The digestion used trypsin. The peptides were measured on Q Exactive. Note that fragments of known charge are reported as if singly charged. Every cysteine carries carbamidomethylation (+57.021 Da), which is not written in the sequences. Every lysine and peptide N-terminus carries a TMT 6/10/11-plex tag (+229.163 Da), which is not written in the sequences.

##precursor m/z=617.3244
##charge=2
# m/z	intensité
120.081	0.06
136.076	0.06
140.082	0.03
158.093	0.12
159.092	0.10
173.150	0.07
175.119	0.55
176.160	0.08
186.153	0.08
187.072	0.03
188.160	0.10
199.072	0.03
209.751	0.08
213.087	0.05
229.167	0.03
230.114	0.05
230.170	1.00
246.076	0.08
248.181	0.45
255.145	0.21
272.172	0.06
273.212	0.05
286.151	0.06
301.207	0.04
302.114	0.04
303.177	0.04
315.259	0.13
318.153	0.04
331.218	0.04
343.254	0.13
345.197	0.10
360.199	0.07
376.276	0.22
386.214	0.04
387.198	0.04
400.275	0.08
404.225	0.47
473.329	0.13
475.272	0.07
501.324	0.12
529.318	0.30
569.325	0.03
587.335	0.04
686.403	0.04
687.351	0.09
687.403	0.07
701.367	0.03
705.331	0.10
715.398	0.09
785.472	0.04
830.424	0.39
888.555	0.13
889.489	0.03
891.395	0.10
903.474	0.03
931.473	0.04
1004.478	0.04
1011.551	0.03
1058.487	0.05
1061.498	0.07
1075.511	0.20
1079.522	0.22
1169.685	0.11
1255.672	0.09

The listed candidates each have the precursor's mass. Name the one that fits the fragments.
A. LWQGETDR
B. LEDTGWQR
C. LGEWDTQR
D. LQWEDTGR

LGEWDTQR (C).

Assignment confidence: 99%
Fragment ions: 230.170 is cleaved tag, 175.119 is y1, 404.225 is y3, 830.424 is b5, 529.318 is b3, 343.254 is b1, 315.259 is a1, 501.324 is a3, 158.093 is y1-NH3, 159.092 is imm(W), 891.395 is y7, 705.331 is y5, 715.398 is b4, 400.275 is b2, 687.403 is a4, 286.151 is y2-NH3, 387.198 is y3-NH3, 303.177 is y2, 931.473 is b6, 386.214 is y3-H2O, 903.474 is a6